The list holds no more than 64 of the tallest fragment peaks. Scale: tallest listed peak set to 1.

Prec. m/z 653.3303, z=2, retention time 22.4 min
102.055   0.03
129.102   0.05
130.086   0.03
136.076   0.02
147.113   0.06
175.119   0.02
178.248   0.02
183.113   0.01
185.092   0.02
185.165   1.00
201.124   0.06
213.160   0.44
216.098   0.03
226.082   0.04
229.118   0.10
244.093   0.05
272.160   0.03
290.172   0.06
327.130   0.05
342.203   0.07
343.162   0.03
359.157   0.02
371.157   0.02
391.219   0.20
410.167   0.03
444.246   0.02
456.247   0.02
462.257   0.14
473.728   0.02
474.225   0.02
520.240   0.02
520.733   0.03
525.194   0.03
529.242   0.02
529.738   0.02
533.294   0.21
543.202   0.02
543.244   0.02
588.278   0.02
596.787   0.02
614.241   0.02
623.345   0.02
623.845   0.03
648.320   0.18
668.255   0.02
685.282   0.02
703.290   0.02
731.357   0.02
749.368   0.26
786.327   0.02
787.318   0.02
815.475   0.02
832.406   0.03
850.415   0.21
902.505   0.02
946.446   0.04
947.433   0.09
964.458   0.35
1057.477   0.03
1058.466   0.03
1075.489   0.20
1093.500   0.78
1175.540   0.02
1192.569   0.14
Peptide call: IVENTTDAATE[Methyl]K
Confidence in the match: very likely, 90%
Modifications: methylation on E11; Calculated mass: 1304.6460 Da; Precursor mass error: +0.1 ppm; Explained intensity: 89%; Bonds covered: 11 of 11
Interpreted peaks: 147.113 y1+ | 290.172 y2+ | 391.219 y3+ | 462.257 y4+ | 533.294 y5+ | 648.320 y6+ | 749.368 y7+ | 850.415 y8+ | 964.458 y9+ | 1093.500 y10+ | 1192.569 y11+ | 596.787 y11++ | 213.160 b2+ | 342.203 b3+ | 456.247 b4+ | 129.102 y1-H2O+ | 130.086 y1-NH3+ | 272.160 y2-H2O+ | 444.246 y4-H2O+ | 731.357 y7-H2O+ | 832.406 y8-H2O+ | 946.446 y9-H2O+ | 947.433 y9-NH3+ | 473.728 y9-H2O++ | 1075.489 y10-H2O+ | 1175.540 y11-NH3+ | 588.278 y11-NH3++ | 185.165 a2+ | 201.124 int. VE-CO | 216.098 int. NT | 226.082 int. EN-H2O | 229.118 int. VE | 244.093 int. EN | 343.162 int. VEN | 359.157 int. TDAA | 102.055 E immonium

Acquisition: The sample analysed here came from Prevotella intermedia ATCC 25611 = DSM 20706. Recorded for this sample: strain: ATCC 25611. The proteins were cleaved with trypsin. Spectra from Orbitrap Fusion Lumos.